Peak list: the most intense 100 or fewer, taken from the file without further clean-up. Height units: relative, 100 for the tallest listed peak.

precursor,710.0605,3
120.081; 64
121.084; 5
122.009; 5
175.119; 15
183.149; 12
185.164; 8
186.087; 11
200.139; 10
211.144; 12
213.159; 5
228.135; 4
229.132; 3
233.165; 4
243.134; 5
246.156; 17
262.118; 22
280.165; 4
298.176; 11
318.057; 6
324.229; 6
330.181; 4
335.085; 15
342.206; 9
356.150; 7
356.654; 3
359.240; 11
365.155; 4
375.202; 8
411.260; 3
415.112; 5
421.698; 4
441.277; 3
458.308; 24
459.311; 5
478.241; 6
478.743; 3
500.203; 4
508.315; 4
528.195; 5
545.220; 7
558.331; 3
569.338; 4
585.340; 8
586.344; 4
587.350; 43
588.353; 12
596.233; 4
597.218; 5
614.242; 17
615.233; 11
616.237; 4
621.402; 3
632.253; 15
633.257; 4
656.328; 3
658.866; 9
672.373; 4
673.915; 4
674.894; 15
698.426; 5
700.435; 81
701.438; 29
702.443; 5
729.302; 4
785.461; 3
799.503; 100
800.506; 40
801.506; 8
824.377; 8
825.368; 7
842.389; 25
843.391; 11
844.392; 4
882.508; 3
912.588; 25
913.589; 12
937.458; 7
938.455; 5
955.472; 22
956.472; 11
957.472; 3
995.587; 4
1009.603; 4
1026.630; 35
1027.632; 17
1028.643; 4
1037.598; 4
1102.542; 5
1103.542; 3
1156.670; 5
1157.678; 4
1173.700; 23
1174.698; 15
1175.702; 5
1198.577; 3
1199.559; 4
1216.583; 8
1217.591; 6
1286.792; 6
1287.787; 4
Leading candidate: QGC(+45.99)PLSPLLFNIVLEVLAR, probability 0.99
Calculated mass: 2127.1584 Da; Error: +0.6 ppm; Matched intensity: 89%; Bonds covered: 16 of 18; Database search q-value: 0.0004; Organism: Homo sapiens; Observed mass: 2127.160 Da; Order not fixed by the main ion series: Q1-G2, P4-L5
Labelled peaks: 175.119 (y1); 246.156 (y2); 359.240 (y3); 458.308 (y4); 587.350 (y5); 700.435 (y6); 799.503 (y7); 912.588 (y8); 1026.630 (y9); 1173.700 (y10); 1286.792 (y11); 186.087 (b2); 335.085 (b3); 545.220 (b5); 632.253 (b6); 729.302 (b7); 842.389 (b8); 955.472 (b9); 1102.542 (b10); 1216.583 (b11); 229.132 (y2-NH3); 441.277 (y4-NH3); 569.338 (y5-H2O); 342.206 (y6-NH3^2+); 1009.603 (y9-NH3); 1156.670 (y10-NH3); 318.057 (b3-NH3); 415.112 (b4-NH3); 528.195 (b5-NH3); 614.242 (b6-H2O); 824.377 (b8-H2O); 825.368 (b8-NH3); 937.458 (b9-H2O); 1198.577 (b11-H2O); 1199.559 (b11-NH3); 183.149 (internal-PL-CO); 185.164 (internal-IV-CO); 200.139 (internal-NI-CO); 211.144 (internal-PL); 213.159 (internal-IV); 228.135 (internal-NI); 243.134 (internal-LE); 262.118 (internal-FN); 280.165 (internal-PLS-H2O); 298.176 (internal-PLS); 324.229 (internal-PLL); 375.202 (internal-LFN); 411.260 (internal-LSPL); 508.315 (internal-PLSPL); 585.340 (internal-PLLFN); 698.426 (internal-PLLFNI); 120.081 (immonium F); 121.084 (immonium F isotope); 459.311 (y4 isotope); 586.344 (internal-PLLFN isotope); 588.353 (y5 isotope); 633.257 (b6 isotope); 701.438 (y6 isotope); 702.443 (y6 2nd isotope); 800.506 (y7 isotope); 801.506 (y7 2nd isotope); 843.391 (b8 isotope); 844.392 (b8 2nd isotope); 913.589 (y8 isotope); 938.455 (b9-H2O isotope); 956.472 (b9 isotope); 957.472 (b9 2nd isotope); 1027.632 (y9 isotope); 1028.643 (y9 2nd isotope); 1103.542 (b10 isotope); 1157.678 (y10-NH3 isotope); 1174.698 (y10 isotope); 1175.702 (y10 2nd isotope); 1217.591 (b11 isotope); 1287.787 (y11 isotope)

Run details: Species: Homo sapiens. Purified recombinant human LINE-1 ORF2p was cross-linked with the reagent BS3 to obtain distance restraints for structural modelling. Full-length ORF2p was cross-linked at different BS3 amounts or times. Protein digestion was performed with trypsin. These are HCD spectra acquired on Orbitrap Exploris 480.